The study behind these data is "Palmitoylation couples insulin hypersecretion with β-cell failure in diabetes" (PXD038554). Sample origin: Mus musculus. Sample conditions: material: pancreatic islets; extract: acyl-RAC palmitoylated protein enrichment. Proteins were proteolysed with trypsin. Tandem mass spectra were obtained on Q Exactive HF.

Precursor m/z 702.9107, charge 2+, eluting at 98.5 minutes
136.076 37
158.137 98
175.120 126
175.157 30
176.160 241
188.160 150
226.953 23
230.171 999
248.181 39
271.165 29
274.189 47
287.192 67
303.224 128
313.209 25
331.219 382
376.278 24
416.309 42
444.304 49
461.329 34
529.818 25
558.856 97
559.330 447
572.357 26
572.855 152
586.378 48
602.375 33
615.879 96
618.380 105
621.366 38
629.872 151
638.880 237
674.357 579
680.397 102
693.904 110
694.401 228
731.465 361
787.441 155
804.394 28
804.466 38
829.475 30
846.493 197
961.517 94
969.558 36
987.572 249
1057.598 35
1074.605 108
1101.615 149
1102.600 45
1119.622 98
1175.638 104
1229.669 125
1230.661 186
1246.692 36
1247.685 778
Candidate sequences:
* [+229.1629]-TIDDLK[+229.1629]NQ (prob. 99%)
Modified residues: a TMT 6/10/11-plex tag on the N-terminus and a TMT 6/10/11-plex tag on K6
Precursor mass error: +3.0 ppm
Explained intensity: 55%
Bond coverage: 7 of 7
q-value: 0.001
Protein's organism: Homo sapiens
Cleavage: one end was not made by the enzyme
Fragment assignments:
m/z 618.380: y3
m/z 731.465: y4
m/z 846.493: y5
m/z 961.517: y6
m/z 1074.605: y7
m/z 331.219: b1
m/z 444.304: b2
m/z 559.330: b3
m/z 674.357: b4
m/z 787.441: b5
m/z 572.855: b6++
m/z 629.872: b7++
m/z 621.366: b7-NH3++
m/z 303.224: a1
m/z 416.309: a2
m/z 693.904: precursor-H2O++
m/z 694.401: precursor-NH3++
m/z 586.378: int. DLK[+229.1629]
m/z 230.171: cleaved tag